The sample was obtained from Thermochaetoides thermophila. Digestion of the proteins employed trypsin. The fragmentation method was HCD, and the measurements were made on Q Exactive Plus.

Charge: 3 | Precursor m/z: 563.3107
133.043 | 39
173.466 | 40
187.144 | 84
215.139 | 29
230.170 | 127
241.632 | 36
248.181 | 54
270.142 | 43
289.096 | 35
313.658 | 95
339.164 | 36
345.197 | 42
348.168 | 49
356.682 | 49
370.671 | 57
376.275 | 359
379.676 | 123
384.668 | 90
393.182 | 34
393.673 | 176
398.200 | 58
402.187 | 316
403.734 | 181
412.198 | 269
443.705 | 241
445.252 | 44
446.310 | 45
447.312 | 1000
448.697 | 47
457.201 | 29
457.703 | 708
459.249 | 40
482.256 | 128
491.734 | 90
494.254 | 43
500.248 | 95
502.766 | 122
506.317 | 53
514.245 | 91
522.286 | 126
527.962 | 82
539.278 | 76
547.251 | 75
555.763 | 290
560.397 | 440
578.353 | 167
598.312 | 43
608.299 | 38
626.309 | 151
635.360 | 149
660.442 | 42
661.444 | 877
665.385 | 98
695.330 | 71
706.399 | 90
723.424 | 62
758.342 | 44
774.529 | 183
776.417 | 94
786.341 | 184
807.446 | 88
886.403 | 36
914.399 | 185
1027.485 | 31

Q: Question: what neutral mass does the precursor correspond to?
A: (m/z − 1.00728) × 3 = 1686.910 Da.

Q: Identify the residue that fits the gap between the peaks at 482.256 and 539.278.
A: Spacing 57.022 -> glycine (G), residue mass 57.021.

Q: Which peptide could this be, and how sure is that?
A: (+229.16)-DHGSC(+57.02)QITIAK(+229.16)
Probability correct: 99%

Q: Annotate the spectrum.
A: imm(C(cam)) 133.043; internal IT-CO 187.144; internal IT 215.139; intact tag 230.170; b2++ 241.632; b3++ 270.142; internal C(+57.02)Q 289.096; b4++ 313.658; b1 345.197; y1 376.275; b5-H2O++ 384.668; b5++ 393.673; y2 447.312; b6-H2O++ 448.697; b6++ 457.703; b2 482.256; b7++ 514.245; b3 539.278; b8-H2O++ 555.763; y3 560.397; a4 598.312; b4-H2O 608.299; b4 626.309; y4 661.444; a5 758.342; y5 774.529; b5 786.341; a6 886.403; b6 914.399; b7 1027.485

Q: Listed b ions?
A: b1, b2, b3, b4, b5, b6 and b7.